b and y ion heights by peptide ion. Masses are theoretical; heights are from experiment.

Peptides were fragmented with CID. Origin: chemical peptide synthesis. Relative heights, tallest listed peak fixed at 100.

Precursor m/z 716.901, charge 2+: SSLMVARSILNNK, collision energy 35
261.156 12 y2
288.155 14 b3
344.703 3 y6^2
373.205 8 b7^2
375.199 28 y3
416.721 10 b8^2
419.196 7 b4
422.754 3 y7^2
458.272 5 y8^2
473.263 4 b9^2
488.283 38 y4
507.806 17 y9^2
518.264 11 b5
529.805 5 b10^2
573.327 24 y10^2
586.826 10 b11^2
589.301 9 b6
601.367 18 y5
629.869 37 y11^2
643.848 25 b12^2
673.385 20 y12^2
688.399 100 y6
745.403 23 b7
832.435 17 b8
844.500 16 y7
915.537 59 y8
945.519 86 b9
1014.605 29 y9
1058.603 94 b10
1145.646 18 y10
1172.646 52 b11
1258.730 11 y11
1286.688 42 b12

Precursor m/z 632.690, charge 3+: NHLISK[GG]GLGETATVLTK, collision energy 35
230.660 1 y4^2
248.160 7 y2
252.109 31 b2
361.245 14 y3
365.193 36 b3
367.226 4 y7^2
404.227 5 b6^2
432.738 6 b7^2
460.313 11 y4
478.277 55 b4
489.280 35 b8^2
516.800 8 y10^2
517.791 15 b9^2
545.311 8 y11^2
561.361 22 y5
565.309 30 b5
582.312 34 b10^2
666.380 11 y12^2
668.354 13 b12^2
709.896 30 y13^2
718.878 5 b13^2
733.445 58 y7
766.438 31 y14^2
768.412 6 b14^2
807.447 12 b6
822.980 30 y15^2
824.954 11 b15^2
862.488 31 y8
864.469 12 b7
875.478 14 b16^2
891.510 3 y16^2
919.509 100 y9
977.553 4 b8
1032.594 6 y10
1034.574 2 b9
1089.615 11 y11

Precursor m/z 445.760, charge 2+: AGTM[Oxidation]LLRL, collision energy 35
132.102 3 y1
230.114 7 b3
288.203 86 y2
331.207 9 y5^2
377.149 10 b4
380.213 100 b7^2
381.731 56 y6^2
401.287 52 y3
410.241 27 y7^2
490.233 17 b5
514.371 39 y4
603.317 37 b6
661.407 22 y5
759.418 18 b7
762.454 4 y6
819.476 2 y7

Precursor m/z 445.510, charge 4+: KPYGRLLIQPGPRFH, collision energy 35
156.077 5 y1
278.653 2 y4^2
303.145 1 y2
355.690 12 y6^2
357.222 4 b9^3
389.218 1 b3
393.233 1 y10^3
408.580 3 b11^3
414.758 3 b7^2
419.720 3 y7^2
471.300 20 b8^2
476.262 2 y8^2
492.965 2 b13^3
518.628 3 y13^3
532.804 2 y9^2
535.329 12 b9^2
541.988 7 b14^3
550.979 100 y14^3
556.299 11 y4
589.346 2 y10^2
602.341 3 b5
612.367 5 b11^2
613.320 7 y5
695.907 4 y12^2
710.373 19 y6
777.439 3 y13^2
941.593 3 b8

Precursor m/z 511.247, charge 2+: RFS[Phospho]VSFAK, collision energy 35
147.113 11 y1
218.150 32 y2
226.629 3 y4^2
276.163 9 y5^2
304.177 74 b2
329.141 4 b5^2
359.662 3 y6^2
365.218 38 y3
402.676 1 b6^2
433.196 14 y7^2
438.194 7 b7^2
452.250 55 y4
471.175 100 b3
551.319 90 y5
570.244 6 b4
657.276 7 b5
718.317 40 y6
804.344 17 b6
865.386 10 y7
875.381 78 b7

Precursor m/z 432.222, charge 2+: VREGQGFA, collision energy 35
237.123 10 y2
256.177 20 b2
294.145 8 y3
314.164 2 b6^2
385.219 2 b3
387.698 100 b7^2
422.203 2 y4
442.241 3 b4
570.299 20 b5
608.267 12 y6
627.321 17 b6
774.389 12 b7

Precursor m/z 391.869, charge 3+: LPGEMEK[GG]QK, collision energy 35
147.113 2 y1
211.144 3 b2
259.158 3 y3^2
275.171 5 y2
397.208 4 b4
450.218 6 b7^2
453.721 3 y6^2
482.232 17 y7^2
514.247 3 b8^2
517.309 10 y3
528.249 8 b5
530.758 100 y8^2
646.352 2 y4
657.291 3 b6

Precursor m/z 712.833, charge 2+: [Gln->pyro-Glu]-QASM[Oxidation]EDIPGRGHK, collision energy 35
341.193 3 y3
382.730 5 y7^2
417.144 11 b4
440.243 2 y8^2
497.294 1 y4
504.765 2 y9^2
546.186 15 b5
554.316 5 y5
578.282 1 y10^2
621.798 2 y11^2
639.780 19 b12^2
651.369 100 y6
661.213 71 b6
764.453 53 y7
774.297 8 b7
879.480 9 y8
1008.522 2 y9
1084.473 5 b10
1141.494 4 b11
1278.553 9 b12